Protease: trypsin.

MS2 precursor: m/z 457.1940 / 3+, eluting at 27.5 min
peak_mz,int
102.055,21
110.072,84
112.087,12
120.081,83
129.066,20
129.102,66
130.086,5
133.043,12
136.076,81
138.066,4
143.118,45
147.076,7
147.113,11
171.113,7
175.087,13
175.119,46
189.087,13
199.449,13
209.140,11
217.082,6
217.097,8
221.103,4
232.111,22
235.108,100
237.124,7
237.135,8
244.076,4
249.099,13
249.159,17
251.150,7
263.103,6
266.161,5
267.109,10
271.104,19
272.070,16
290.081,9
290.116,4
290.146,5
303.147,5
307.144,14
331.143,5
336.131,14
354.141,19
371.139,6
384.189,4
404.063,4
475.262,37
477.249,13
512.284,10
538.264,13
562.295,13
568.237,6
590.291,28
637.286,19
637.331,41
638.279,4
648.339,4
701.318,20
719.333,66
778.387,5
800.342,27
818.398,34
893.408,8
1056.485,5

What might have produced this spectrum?
DFEC[+57.0215]VEDGKDR
Est. probability: 99%

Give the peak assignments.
{"102.055": "Imm-E", "112.087": "Imm-R-NH3", "120.081": "Imm-F", "133.043": "Imm-C(cam)", "175.119": "y1+", "235.108": "a2+", "263.103": "b2+", "290.146": "y2+", "475.262": "y4+", "590.291": "y5+", "701.318": "y6-H2O+", "719.333": "y6+", "818.398": "y7+"}

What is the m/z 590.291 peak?
m/z 590.291 is identified as y5+, representing the last 5 residues (DGKDR), charge 1+.

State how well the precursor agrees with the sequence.
Expected m/z 457.1945; deviation -1.0 ppm.

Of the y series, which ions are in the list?
y1, y2, y4, y5, y6 and y7.

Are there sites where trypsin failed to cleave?
After K9; 1 in total.